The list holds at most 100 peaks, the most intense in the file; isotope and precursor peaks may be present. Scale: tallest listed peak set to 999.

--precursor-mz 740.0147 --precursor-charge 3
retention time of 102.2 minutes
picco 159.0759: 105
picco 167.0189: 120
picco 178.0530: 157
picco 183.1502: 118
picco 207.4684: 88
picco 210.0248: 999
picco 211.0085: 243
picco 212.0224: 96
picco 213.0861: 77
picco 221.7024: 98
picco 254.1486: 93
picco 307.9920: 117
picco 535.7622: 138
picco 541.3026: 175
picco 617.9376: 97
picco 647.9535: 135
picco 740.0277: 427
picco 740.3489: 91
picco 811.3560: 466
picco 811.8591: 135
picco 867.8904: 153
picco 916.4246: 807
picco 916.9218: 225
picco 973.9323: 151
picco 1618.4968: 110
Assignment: ASIDPLGYESDDSISRSYSR [strong]
Elemental formula: C93H144N26O37 | Precursor mass error: +1.7 ppm | Explained intensity: 43% | Order not shown by the fragments: A1-S2, G7-D11, D12-R20
Annotation: 535.76 -> y9²⁺, 811.36 -> y14²⁺, 867.89 -> y15²⁺, 916.42 -> y16²⁺, 973.93 -> y17²⁺, 159.08 -> b2, 254.15 -> b3-H2O, 213.09 -> int DP, 811.86 -> y14²⁺ isotope, 916.92 -> y16²⁺ isotope

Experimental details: The study covers Leishmania tarentolae and Trypanosoma cruzi cruzi. enzyme=trypsin. MS/MS acquired on Q Exactive.